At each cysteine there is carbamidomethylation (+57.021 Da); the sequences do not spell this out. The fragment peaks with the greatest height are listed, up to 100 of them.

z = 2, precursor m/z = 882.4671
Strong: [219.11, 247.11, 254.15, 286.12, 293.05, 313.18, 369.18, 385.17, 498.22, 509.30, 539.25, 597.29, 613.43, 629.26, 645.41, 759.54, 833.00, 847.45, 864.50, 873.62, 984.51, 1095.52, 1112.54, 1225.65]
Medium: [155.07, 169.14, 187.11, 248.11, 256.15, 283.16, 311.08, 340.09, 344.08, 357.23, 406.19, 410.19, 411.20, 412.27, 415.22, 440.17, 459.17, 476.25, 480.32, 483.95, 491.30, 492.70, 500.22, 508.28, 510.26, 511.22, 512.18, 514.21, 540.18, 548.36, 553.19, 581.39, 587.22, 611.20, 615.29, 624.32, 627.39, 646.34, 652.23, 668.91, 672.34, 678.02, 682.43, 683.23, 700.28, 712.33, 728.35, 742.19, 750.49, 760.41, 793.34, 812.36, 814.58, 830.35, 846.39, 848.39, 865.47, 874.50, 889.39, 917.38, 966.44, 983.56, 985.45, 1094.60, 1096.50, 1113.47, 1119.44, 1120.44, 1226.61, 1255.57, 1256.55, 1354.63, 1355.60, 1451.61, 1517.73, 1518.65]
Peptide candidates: {"VFYELQHSDK(+8.01)PVGTK(+8.01)": "99%"}
PTMs: a heavy SILAC label on K10 and a heavy SILAC label on K15 | Calculated mass: 1762.9225 Da | Precursor error: -1.6 ppm | From protein: Ubiquitin carboxyl-terminal hydrolase 7 (USP7, Q93009) | Location: 263-277 | Observed mass: 1762.920 Da | Order taken from the database: none
Peak assignments:
y1: 155.07
a2: 219.11
b2: 247.11
y2: 256.15
y3: 313.18
b3: 410.19
y4: 412.27
y5-18: 491.30
y9^2: 492.70
y5: 509.30
y5 iso1: 510.26
b4: 539.25
b4 iso1: 540.18
y11^2: 613.43
a5: 624.32
y6-18: 627.39
y6: 645.41
y6 iso1: 646.34
b5: 652.23
y12^2: 678.02
y13^2: 759.54
y7: 760.41
y14^2: 833.00
y8: 847.45
y8 iso1: 848.39
precursor-18^2: 873.62
a7: 889.39
b7: 917.38
y9: 984.51
y9 iso1: 985.45
y10-18: 1094.60
y10: 1112.54
y10 iso1: 1113.47
b9: 1119.44
b9 iso1: 1120.44
y11: 1225.65
y11 iso1: 1226.61
b10: 1255.57
b10 iso1: 1256.55
y12: 1354.63
y12 iso1: 1355.60
b12: 1451.61
y13: 1517.73
y13 iso1: 1518.65

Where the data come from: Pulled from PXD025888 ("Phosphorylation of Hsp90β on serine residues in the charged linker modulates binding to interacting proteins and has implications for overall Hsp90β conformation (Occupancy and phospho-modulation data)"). The sample originates from Homo sapiens. Instrument for these spectra: Orbitrap Fusion. Fragment tolerance: 0.5 m/z.